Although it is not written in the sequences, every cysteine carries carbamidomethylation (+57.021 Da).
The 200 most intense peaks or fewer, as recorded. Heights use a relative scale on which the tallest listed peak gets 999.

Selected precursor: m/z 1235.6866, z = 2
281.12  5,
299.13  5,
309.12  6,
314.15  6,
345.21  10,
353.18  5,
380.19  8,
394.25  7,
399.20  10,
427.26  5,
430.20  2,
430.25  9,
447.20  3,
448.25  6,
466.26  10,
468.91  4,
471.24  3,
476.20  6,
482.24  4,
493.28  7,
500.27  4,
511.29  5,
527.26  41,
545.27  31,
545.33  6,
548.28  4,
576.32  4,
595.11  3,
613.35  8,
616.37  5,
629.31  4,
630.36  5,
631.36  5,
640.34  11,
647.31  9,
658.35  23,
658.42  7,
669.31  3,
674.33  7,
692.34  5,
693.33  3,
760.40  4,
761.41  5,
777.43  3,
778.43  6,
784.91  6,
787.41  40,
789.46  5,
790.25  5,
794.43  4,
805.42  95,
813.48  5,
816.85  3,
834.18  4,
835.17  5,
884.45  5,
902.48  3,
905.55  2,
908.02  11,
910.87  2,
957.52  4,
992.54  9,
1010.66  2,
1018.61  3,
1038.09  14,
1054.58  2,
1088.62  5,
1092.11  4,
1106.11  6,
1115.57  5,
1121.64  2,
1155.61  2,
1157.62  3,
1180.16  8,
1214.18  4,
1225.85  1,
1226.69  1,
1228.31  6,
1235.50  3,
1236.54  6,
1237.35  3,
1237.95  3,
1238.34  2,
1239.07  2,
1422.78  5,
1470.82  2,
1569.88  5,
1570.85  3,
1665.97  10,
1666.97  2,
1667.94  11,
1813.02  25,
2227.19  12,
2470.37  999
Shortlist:
#1 GGPSVFIFPPNIKDVLMISLTPK (toss-up)
Precursor neutral mass: 2469.359 Da
Ions assigned: 2470.37 p, 805.42 b(8), 527.26 b(6)-H2O, 787.41 b(8)-H2O, 545.27 b(6), 1813.02 y(16), 658.35 b(7), 2227.19 b(21), 640.34 b(7)-H2O, 345.21 y(3), 380.19 b(5)-H2O, 658.42 y(6), 545.33 y(5), 299.13 b(4), 630.36 a(7), 281.12 b(4)-H2O, 902.48 b(9), 1054.58 b(20)-H2O^2+

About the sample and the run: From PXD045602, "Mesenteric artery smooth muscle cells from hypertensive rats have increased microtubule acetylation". Derived from Rattus norvegicus. Sample conditions: material: mesenteric artery; extract: anti-acetylated tubulin immunoprecipitation, trypsin and Glu-C digest. Protease: trypsin. MS/MS acquired on timsTOF Pro. Peaks come from MaxQuant's processed lists, in which most multiply charged fragments are given as 1+.